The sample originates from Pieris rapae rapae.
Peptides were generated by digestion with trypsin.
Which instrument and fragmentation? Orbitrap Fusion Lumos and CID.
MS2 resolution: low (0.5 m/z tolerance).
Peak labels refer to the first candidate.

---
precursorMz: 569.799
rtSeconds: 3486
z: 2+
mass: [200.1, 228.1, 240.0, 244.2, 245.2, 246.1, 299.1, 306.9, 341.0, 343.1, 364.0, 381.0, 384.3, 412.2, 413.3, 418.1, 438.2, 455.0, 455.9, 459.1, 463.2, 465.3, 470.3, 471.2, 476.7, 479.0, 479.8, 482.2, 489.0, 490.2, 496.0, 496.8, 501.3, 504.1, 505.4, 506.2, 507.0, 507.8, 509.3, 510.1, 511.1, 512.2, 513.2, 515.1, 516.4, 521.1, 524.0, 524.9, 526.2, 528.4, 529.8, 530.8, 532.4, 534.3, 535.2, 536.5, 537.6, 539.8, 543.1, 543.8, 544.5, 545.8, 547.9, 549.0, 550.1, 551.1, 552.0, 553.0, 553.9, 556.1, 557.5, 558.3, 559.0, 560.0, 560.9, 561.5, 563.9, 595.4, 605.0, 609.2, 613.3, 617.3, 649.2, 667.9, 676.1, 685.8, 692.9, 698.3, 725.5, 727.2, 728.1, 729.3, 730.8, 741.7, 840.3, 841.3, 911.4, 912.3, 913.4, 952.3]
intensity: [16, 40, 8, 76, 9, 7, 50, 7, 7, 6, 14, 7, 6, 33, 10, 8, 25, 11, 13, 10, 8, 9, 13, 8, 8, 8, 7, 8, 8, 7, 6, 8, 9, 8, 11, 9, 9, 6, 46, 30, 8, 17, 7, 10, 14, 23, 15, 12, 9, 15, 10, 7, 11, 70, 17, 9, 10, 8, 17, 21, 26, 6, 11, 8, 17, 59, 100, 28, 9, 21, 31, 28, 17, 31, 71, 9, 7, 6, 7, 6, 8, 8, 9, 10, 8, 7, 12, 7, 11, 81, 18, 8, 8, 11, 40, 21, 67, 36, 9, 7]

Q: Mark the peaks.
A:
| m/z | ion |
|---|---|
| 727.2 | y6 |
| 560.9 | prec-H2O++ |
| 911.4 | y8 |
| 299.1 | b3 |
| 840.3 | y7 |
| 228.1 | b2 |
| 912.3 | y8 iso1 |
| 412.2 | b4 |
| 841.3 | y7 iso1 |
| 728.1 | y6 iso1 |
| 200.1 | a2 |
| 364.0 | y3 |
| 413.3 | b4 iso1 |
| 463.2 | y4 |
| 306.9 | y2 |
| 384.3 | a4 |

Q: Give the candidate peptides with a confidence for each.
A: NLAIYTVGC[+57.0215]K
Confidence: 99%

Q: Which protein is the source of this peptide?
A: Uncharacterized protein (PIBRA_LOCUS8421, A0A9P0TI69, Pieris brassicae), residues 27 to 36 (not unique: other genes encoding it, 1).

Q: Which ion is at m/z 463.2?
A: m/z 463.2 represents y4, namely the last 4 residues (VGCK), charge 1+.

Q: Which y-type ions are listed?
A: y2, y3, y4, y6, y7 and y8.

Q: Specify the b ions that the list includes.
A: b2, b3 and b4.